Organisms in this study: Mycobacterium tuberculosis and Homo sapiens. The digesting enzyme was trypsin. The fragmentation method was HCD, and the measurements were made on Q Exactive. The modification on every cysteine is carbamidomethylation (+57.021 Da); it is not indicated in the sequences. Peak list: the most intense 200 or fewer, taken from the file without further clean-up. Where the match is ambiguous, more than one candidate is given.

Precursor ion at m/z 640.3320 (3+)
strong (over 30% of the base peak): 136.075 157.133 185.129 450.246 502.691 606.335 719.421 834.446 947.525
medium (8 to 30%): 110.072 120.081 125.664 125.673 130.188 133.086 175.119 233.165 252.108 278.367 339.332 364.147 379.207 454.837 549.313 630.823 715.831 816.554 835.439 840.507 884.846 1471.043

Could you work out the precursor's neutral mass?
It comes to 1917.974 Da, via (m/z − 1.00728) × 3.

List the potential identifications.
IAEYMNHLIDIGVAGFR
ID confidence: almost certain

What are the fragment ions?
y1 175.119, y3 379.207, y4 450.246, y5 549.313, y6 606.335, y7 719.421, y8 834.446, y9 947.525, b2 185.129, a2 157.133, internal-NH 252.108, internal-AEY 364.147, imm. H 110.072, imm. F 120.081, imm. Y 136.075

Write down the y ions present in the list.
y1, y3, y4, y5, y6, y7, y8 and y9.